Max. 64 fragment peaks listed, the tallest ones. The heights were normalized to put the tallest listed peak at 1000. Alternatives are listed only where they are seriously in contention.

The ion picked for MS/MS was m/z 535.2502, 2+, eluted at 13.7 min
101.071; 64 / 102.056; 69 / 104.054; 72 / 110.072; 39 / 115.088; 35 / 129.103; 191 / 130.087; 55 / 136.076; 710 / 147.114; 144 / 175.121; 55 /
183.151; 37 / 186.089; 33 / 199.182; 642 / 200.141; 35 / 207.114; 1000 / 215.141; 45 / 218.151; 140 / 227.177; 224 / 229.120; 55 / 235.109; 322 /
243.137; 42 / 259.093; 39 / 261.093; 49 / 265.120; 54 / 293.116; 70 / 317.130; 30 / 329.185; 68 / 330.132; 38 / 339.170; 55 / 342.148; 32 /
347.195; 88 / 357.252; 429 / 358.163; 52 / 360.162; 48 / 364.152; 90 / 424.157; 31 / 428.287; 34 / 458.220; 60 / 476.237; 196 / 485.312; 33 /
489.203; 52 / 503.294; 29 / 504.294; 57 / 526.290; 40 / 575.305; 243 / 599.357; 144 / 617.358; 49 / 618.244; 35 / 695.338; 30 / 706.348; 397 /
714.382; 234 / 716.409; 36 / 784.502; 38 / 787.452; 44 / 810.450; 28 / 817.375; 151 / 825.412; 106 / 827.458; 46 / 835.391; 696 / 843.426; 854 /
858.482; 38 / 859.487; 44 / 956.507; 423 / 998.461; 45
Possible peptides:
1) AYEMVEEAK (confidence 99%)
Formula: C46H72N10O17S | Precursor mass error: +5.7 ppm | Intensity explained: 56% | Bonds covered: 8 of 8 | Protein match: CRISPR type III-B/RAMP module-associated protein Cmr5 (DEACI_0429, A0A8S0WHN3) | Taxon: Acididesulfobacillus acetoxydans | Neutral mass: 1068.486 Da
Fragment assignments: 102.056 is imm E; 104.054 is imm M; 129.103 is y1-H2O; 130.087 is y1-NH3; 136.076 is imm Y; 147.114 is y1; 200.141 is y2-H2O; 207.114 is a2; 218.151 is y2; 229.120 is VE internal; 235.109 is b2; 259.093 is EE internal; 261.093 is EM internal; 265.120 is YE-CO internal; 293.116 is YE internal; 329.185 is y3-H2O; 330.132 is EEA internal; 342.148 is EMV-H2O internal; 347.195 is y3; 358.163 is VEE internal; 360.162 is EMV internal; 364.152 is b3; 424.157 is YEM internal; 476.237 is y4; 489.203 is EMVE internal; 575.305 is y5; 706.348 is y6; 817.375 is y7-H2O; 835.391 is y7; 998.461 is y8
Likely co-fragmented peptide: ILEDNGAPIK (2+, m/z 535.30): 227.177 is b2; 357.252 is y3; 428.287 is y4; 485.312 is y5; 599.357 is y6; 714.382 is y7; 843.426 is y8; 956.507 is y9

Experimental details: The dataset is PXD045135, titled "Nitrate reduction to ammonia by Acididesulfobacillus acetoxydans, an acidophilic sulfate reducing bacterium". Sample origin: Acididesulfobacillus acetoxydans. Sample details: strain: DSM 29876; material: cells; medium: anoxic basal medium with glycerol and yeast extract; time: mid-exponential phase; treatment: sulfate as electron acceptor (20 mM sulfate). For digestion, trypsin was used. Fragmentation by HCD; spectra measured on Orbitrap Exploris 480.